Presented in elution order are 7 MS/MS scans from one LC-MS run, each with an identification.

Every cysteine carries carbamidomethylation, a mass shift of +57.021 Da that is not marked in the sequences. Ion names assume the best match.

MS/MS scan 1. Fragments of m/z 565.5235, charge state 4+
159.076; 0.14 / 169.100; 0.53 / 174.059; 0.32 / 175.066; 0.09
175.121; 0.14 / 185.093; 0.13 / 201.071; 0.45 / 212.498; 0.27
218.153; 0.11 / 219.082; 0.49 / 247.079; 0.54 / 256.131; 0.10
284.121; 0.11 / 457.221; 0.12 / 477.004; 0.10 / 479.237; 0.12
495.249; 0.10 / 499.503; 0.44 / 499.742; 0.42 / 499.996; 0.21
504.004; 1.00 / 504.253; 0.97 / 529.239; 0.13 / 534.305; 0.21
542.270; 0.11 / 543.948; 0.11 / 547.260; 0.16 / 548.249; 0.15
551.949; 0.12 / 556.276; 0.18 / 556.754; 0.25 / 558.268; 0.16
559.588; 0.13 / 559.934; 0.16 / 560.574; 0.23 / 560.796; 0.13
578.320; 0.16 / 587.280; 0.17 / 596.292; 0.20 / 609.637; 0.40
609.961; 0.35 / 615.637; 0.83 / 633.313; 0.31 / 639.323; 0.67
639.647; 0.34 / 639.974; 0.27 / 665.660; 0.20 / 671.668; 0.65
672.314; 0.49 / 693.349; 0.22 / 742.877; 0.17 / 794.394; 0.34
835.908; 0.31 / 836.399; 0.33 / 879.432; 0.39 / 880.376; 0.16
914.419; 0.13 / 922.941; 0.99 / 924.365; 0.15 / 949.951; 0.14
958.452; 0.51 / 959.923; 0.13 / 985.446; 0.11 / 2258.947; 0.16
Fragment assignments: 218.15 (y2 +AK), 578.32 (y6), 693.35 (y7 +D), 794.39 (y8 +T), 742.88 (y15++), 835.91 (y17++ +GE), 879.43 (y18++ +S), 922.94 (y19++ +S), 615.64 (y19+++), 958.45 (y20++ +A), 639.32 (y20+++), 671.67 (y21+++ +P), 504.00 (y21++++), 247.08 (b2 +MD), 914.42 (y9-NH3), 457.22 (y9-H2O++), 529.24 (y11-H2O++), 949.95 (y20-NH3++), 219.08 (a2), 256.13 (int PAS), 504.25 (y21++++ isotope)
Call: MDPASSGEGRPVSGHTDTTASAK
How sure: 90%
Elemental formula: C90H147N29O37S
Precursor mass error: +18.4 ppm
Explained intensity: 49%
Protein's organism: Homo sapiens

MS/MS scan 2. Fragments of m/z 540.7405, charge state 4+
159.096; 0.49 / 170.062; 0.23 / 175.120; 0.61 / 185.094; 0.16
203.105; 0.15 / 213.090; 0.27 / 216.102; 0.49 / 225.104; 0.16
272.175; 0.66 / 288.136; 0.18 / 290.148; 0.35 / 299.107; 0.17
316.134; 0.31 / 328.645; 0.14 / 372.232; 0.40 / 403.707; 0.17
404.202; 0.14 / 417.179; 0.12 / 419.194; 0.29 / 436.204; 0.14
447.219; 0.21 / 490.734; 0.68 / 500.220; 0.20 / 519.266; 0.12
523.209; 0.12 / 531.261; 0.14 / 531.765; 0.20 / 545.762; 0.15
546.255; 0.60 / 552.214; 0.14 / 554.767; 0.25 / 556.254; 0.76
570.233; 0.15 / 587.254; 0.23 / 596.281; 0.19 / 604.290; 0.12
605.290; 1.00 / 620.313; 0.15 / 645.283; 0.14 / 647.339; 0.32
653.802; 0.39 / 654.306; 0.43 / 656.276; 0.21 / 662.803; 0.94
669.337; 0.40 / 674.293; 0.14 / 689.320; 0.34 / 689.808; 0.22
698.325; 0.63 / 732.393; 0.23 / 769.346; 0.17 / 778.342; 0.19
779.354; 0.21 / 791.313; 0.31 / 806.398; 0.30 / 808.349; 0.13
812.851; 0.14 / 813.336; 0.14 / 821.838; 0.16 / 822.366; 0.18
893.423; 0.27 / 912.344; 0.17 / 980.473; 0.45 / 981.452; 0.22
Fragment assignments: 175.12 (y1 +R), 290.15 (y2 +D), 419.19 (y3 +E), 556.25 (y4 +H), 669.34 (y5 +L), 806.40 (y6 +H), 403.71 (y6++), 893.42 (y7 +S), 447.22 (y7++), 980.47 (y8 +S), 490.73 (y8++), 554.77 (y9++ +Q), 605.29 (y10++ +T), 662.80 (y11++ +D), 698.33 (y12++ +A), 778.34 (y13++ +C), 316.13 (b2 +WE), 417.18 (b3 +T), 545.76 (y9-H2O++), 546.26 (y9-NH3++), 596.28 (y10-H2O++), 653.80 (y11-H2O++), 689.32 (y12-H2O++), 689.81 (y12-NH3++), 769.35 (y13-H2O++), 812.85 (y14-H2O++), 813.34 (y14-NH3++), 500.22 (b4-H2O), 587.25 (b5-H2O), 288.14 (a2), 185.09 (int TT-H2O), 203.11 (int TT), 216.10 (int QS), 159.10 (Imm-W), 654.31 (y11-H2O++ isotope)
Call: WETTSCADTQSSHLHEDR
How sure: 99%
Elemental formula: C87H130N28O35S
Precursor mass error: +16.4 ppm
Explained intensity: 68%
Protein's organism: Homo sapiens

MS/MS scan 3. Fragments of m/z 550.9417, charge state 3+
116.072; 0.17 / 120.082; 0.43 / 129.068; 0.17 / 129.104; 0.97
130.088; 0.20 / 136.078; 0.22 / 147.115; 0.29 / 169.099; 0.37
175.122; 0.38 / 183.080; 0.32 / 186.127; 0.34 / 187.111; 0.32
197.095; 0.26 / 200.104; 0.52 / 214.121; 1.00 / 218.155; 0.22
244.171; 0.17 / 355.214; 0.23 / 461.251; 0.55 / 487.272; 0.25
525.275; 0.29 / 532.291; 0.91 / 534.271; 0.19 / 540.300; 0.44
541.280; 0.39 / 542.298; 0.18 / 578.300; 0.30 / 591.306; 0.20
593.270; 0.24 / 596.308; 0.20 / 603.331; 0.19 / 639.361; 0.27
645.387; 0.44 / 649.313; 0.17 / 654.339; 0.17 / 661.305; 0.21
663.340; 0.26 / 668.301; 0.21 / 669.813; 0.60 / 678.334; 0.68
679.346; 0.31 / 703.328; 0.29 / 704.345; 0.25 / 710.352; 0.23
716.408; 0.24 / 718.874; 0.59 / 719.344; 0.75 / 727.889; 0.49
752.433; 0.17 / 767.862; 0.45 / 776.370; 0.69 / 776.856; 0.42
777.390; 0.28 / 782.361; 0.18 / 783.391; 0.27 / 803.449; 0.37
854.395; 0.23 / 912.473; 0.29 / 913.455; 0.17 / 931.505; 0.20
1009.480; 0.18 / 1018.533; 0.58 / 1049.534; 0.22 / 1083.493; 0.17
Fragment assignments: 147.12 (y1 +K), 218.16 (y2 +A), 355.21 (y3 +H), 540.30 (y5 +AN), 639.36 (y6 +V), 752.43 (y7 +L), 912.47 (y8 +C), 1049.53 (y9 +H), 525.28 (y9++), 669.81 (y11++ +CE), 719.34 (y12++ +V), 776.37 (y13++ +N), 214.12 (b2 +VN), 129.10 (y1-H2O), 130.09 (y1-NH3), 661.31 (y11-NH3++), 710.35 (y12-H2O++), 767.86 (y13-NH3++), 197.10 (b2-NH3), 186.13 (a2)
Call: VNVCEHCLVANHAK
How sure: 99%
Elemental formula: C68H111N23O21S2
Precursor mass error: +16.1 ppm
Explained intensity: 37%
Protein's organism: Homo sapiens

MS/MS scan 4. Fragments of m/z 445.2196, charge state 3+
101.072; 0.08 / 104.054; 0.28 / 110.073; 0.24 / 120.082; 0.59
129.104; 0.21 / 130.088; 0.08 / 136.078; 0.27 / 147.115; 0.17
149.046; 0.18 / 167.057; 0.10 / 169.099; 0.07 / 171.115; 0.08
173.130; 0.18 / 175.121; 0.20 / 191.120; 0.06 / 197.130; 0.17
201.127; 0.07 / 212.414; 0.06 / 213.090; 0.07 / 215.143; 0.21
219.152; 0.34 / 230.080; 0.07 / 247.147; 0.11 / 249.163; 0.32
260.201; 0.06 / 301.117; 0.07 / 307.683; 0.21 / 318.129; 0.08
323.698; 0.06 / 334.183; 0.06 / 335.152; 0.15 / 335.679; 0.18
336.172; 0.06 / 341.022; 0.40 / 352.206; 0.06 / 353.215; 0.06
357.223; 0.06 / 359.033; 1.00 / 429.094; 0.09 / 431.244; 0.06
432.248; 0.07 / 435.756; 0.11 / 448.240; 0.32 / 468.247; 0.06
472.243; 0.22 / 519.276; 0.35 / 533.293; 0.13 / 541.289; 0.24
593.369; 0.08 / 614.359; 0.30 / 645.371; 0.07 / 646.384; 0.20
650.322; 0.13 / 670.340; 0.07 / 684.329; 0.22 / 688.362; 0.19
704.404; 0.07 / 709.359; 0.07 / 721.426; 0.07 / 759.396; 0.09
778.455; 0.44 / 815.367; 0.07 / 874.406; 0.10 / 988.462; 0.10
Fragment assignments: 175.12 (y1 +R), 335.15 (y2 +C), 448.24 (y3 +L), 519.28 (y4 +A), 650.32 (y5 +M), 357.22 (b3 +DKL), 472.24 (b4 +D), 684.33 (b6 +PD), 815.37 (b7 +M), 318.13 (y2-NH3), 104.05 (Imm-M)
Call: DKLDPDMALCR
How sure: 99%
Elemental formula: C54H92N16O19S2
Precursor mass error: +15.2 ppm
Explained intensity: 19%
Protein's organism: Homo sapiens

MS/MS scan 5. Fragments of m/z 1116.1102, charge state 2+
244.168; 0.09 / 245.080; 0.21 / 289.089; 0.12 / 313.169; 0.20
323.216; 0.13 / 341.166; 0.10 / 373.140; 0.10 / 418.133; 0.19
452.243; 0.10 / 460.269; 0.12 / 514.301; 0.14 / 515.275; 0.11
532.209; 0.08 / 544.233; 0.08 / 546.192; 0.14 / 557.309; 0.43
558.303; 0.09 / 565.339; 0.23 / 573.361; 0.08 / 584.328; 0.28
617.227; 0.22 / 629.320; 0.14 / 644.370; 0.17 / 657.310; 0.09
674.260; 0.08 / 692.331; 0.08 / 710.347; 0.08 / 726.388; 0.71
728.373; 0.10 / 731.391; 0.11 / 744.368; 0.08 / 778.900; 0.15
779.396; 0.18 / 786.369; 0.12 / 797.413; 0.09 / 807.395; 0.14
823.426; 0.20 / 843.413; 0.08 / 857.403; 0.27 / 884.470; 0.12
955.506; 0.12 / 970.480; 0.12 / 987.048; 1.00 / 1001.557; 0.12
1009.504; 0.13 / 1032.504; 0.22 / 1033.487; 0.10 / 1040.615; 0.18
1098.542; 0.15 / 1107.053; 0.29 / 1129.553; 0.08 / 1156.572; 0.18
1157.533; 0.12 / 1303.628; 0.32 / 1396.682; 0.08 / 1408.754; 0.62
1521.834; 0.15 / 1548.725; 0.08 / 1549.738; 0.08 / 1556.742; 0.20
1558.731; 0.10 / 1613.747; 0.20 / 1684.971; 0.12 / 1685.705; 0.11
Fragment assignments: 644.37 (y6), 731.39 (y7 +S), 1040.62 (y10 +PVL), 1408.75 (y14), 1521.83 (y15 +L), 987.05 (y19++), 710.35 (b6), 823.43 (b7 +L), 692.33 (b6-H2O), 955.51 (b18-NH3++), 565.34 (int PPKEL)
Call: EEPPKELPAAEPVLSPLEGTK
How sure: 90%
Elemental formula: C100H163N23O34
Precursor mass error: +14.6 ppm
Explained intensity: 27%
Protein's organism: Homo sapiens

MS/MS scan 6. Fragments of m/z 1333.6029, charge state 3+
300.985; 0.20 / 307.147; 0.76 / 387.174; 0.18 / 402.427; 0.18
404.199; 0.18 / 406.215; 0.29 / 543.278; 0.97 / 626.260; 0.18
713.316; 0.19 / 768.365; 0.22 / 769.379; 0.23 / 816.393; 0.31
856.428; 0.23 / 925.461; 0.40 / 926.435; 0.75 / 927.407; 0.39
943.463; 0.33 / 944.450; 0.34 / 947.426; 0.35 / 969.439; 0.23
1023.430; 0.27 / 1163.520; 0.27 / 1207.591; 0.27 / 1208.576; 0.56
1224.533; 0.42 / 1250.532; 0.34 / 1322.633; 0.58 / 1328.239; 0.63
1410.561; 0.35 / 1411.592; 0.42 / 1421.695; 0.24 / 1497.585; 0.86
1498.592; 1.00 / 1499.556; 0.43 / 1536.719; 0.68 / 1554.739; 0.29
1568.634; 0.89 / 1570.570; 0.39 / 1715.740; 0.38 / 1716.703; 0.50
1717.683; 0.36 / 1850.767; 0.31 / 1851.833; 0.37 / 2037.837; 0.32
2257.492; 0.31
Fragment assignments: 307.15 (y2 +CK), 406.22 (y3 +V), 543.28 (y4 +H), 816.39 (y6 +CI), 947.43 (y7 +M), 1163.52 (y9 +TD), 1250.53 (y10 +S), 1410.56 (y11 +C), 1497.59 (y12 +S), 1568.63 (y13 +A), 1715.74 (y14 +F), 404.20 (b3 +QQF), 943.46 (b8), 387.17 (b3-NH3), 926.44 (b8-NH3), 1207.59 (b11-NH3), 1322.63 (b12-NH3), 1421.70 (b13-NH3), 1536.72 (b14-NH3), 768.37 (b14-H2O++), 925.46 (b16-H2O++), 969.44 (b17-NH3++), 1498.59 (y12 isotope)
Call: QQFPFHSAPALDVDWQSNNTFASCSTDMCIHVCK
How sure: 90%
Elemental formula: C172H252N48O55S4
Precursor mass error: +14.7 ppm
Explained intensity: 59%
Protein's organism: Homo sapiens

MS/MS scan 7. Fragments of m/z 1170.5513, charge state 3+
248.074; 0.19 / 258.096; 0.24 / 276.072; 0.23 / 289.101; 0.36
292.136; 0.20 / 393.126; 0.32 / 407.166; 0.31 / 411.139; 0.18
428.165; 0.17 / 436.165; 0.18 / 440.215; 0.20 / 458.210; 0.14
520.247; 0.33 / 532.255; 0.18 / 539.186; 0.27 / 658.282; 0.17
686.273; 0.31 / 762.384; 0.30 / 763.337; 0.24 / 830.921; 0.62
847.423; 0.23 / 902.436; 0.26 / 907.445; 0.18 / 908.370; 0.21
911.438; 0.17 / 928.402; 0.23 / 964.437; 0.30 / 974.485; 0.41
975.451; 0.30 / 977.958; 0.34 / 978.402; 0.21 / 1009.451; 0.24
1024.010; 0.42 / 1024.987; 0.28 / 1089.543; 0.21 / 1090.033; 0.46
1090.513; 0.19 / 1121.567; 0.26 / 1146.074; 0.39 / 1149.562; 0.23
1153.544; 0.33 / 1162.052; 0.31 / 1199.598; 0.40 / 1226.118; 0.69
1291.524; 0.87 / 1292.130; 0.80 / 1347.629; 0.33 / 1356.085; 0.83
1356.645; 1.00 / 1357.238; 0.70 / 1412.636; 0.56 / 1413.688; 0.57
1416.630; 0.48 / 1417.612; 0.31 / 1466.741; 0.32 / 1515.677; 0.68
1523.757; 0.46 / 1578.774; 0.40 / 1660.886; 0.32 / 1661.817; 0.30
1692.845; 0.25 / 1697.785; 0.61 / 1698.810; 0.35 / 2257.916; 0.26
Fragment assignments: 1199.60 (y11), 1466.74 (y14 +PAV), 1523.76 (y15 +G), 762.38 (y15++), 830.92 (y16++ +H), 974.49 (y19++ +TAD), 1024.01 (y20++ +V), 1089.54 (y21++ +M), 1146.07 (y22++ +L), 411.14 (b3 +YSC), 539.19 (b4 +Q), 686.27 (b5 +F), 928.40 (b7 +IE), 1347.63 (y25-NH3++), 393.13 (b3-H2O), 407.17 (int DHGP), 436.17 (int CQF)
Call: YSCQFIEMCLMVTADHGPAVSGAHNTIICAR
How sure: 90%
Elemental formula: C148H233N43O46S5
Precursor mass error: +14.3 ppm
Explained intensity: 25%
Protein's organism: Homo sapiens

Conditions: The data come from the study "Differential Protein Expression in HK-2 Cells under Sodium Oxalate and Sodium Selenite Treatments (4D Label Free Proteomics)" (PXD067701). Taxonomy: Homo sapiens. The sample: strain: HK-2; material: cells; treatment: sodium oxalate. The proteins were cleaved with trypsin. The instrument in this experiment was Q Exactive; ions were fragmented by HCD.